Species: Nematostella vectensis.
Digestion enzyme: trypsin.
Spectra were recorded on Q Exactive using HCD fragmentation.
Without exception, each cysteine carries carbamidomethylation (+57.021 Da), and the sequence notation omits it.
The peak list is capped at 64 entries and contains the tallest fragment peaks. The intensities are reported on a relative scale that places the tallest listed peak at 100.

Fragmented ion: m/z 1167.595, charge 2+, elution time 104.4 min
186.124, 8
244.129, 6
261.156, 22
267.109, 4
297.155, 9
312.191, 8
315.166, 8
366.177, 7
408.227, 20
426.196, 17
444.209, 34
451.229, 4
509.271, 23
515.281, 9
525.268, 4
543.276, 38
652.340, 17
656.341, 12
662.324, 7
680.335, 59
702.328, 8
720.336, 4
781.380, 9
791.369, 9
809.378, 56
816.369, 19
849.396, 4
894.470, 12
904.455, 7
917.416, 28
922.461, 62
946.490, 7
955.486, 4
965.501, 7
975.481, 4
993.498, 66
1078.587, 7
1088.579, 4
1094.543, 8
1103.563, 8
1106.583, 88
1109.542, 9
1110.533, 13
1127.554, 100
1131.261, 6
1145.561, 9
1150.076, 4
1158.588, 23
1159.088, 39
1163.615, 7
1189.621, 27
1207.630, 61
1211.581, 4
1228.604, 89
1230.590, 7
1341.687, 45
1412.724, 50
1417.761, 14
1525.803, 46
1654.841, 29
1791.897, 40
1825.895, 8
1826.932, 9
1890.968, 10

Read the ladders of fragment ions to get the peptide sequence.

Precursor neutral mass is 2333.175 Da (m/z 1167.595, charge state 2+).

y series read C-terminus first; origin at water plus a proton (19.018):
y2 261.156: +242.138 = a mass that would fit E + L/I, or K + N
y3 408.227: +147.071 = F
y4 509.271: +101.044 = T
y5 656.341: +147.070 = F
y6 816.369: +160.028 = C(+57.02)
y7 917.416: +101.047 = T
y9 1127.554: +210.138 = a mass that would fit L/I + P
y10 1228.604: +101.050 = T
y11 1341.687: +113.083 = L/I
y12 1412.724: +71.037 = A
y13 1525.803: +113.079 = L/I
y14 1654.841: +129.038 = E
y15 1791.897: +137.056 = H
y16 1890.968: +99.071 = V
From the last y ion to the whole peptide (MH+): 443.21 = a gap of unknown composition

The b-ion series, read from the N-terminus, with a start of 1.007 (one proton):
b? 315.166: +314.159 = a mass that would fit K + W
b? 444.209: +129.043 = E
b? 543.276: +99.067 = V
b? 680.335: +137.059 = H
b? 809.378: +129.043 = E
b? 922.461: +113.083 = L/I
b? 993.498: +71.037 = A
b? 1106.583: +113.085 = L/I
b? 1207.630: +101.047 = T
b? 1417.761: +210.131 = a mass that would fit L/I + P

Combined: [gap 314.159]EVHELALT[gap 210.131]TCFTF[gap 242.138]. These steps give only the mass of each gap. L is written for L/I.

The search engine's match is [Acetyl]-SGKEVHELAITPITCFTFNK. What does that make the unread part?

- [Acetyl]-SGK: calculated 314.159, observed 314.159
- PI: calculated 210.137, observed 210.131
- NK: calculated 242.138, observed 242.138
The peptide's calculated mass is 2333.173 Da.

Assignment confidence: 0.99
Fragment annotation:
* 186.12 = internal-GK
* 244.13 = y2-NH3
* 261.16 = y2
* 267.11 = internal-HE
* 297.16 = b3-H2O
* 312.19 = internal-ITP
* 315.17 = b3
* 366.18 = internal-EVH
* 408.23 = y3
* 426.20 = b4-H2O
* 444.21 = b4
* 451.23 = internal-HELA
* 509.27 = y4
* 515.28 = a5
* 525.27 = b5-H2O
* 543.28 = b5
* 652.34 = a6
* 656.34 = y5
* 662.32 = b6-H2O
* 680.34 = b6
* 720.34 = internal-PITCFT
* 781.38 = a7
* 791.37 = b7-H2O
* 809.38 = b7
* 816.37 = y6
* 894.47 = a8
* 904.46 = b8-H2O
* 917.42 = y7
* 922.46 = b8
* 965.50 = a9
* 975.48 = b9-H2O
* 993.50 = b9
* 1078.59 = a10
* 1088.58 = b10-H2O
* 1094.54 = b19²⁺
* 1106.58 = b10
* 1109.54 = y9-H2O
* 1110.53 = y9-NH3
* 1127.55 = y9
* 1158.59 = precursor-H2O²⁺
* 1159.09 = precursor-NH3²⁺
* 1189.62 = b11-H2O
* 1207.63 = b11
* 1211.58 = y10-NH3
* 1228.60 = y10
* 1341.69 = y11
* 1412.72 = y12
* 1417.76 = b13
* 1525.80 = y13
* 1654.84 = y14
* 1791.90 = y15
* 1890.97 = y16